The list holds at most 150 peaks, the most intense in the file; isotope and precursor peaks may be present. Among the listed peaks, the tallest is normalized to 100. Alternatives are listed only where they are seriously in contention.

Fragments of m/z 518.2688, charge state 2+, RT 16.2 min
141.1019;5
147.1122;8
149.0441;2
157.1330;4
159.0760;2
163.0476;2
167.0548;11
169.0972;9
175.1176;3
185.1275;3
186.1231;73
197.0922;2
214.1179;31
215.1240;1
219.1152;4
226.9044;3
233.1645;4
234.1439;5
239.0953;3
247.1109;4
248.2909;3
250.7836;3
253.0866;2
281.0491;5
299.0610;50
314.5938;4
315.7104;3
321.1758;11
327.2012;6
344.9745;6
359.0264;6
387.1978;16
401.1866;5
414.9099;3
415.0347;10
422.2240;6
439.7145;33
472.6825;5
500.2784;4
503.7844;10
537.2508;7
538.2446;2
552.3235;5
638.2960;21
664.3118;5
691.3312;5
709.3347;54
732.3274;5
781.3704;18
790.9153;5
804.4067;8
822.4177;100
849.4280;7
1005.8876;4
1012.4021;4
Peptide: NVIATDTSSK - 0.99
Modifications: none
Elemental formula: C42H74N12O18
Error: -1.3 ppm
Intensity explained: 55%
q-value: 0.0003
Measured neutral mass: 1034.523 Da
Fragment assignments: 822.4177 y8; 186.1231 a2; 709.3347 y7; 214.1179 b2; 638.2960 y6; 321.1758 y3; 804.4067 y8-H2O; 147.1122 y1; 537.2508 y5; 327.2012 b3; 422.2240 y4; 234.1439 y2; 157.1330 int. IA-CO; 185.1275 int. IA; 197.0922 b2-NH3

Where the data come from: The sample derives from Arabidopsis thaliana. AP-MS: IgG magnetic bead purification of GSrhino baits, on-bead Trypsin/Lys-C digest. PL-MS: TurboID biotinylation, streptavidin enrichment under denaturing conditions, on-bead digest plus acid elution. Nano-LC on 50 cm µPAC C18 column, Q Exactive DDA top5, positive mode. Peptides were generated by digestion with trypsin. Instrument | Q Exactive.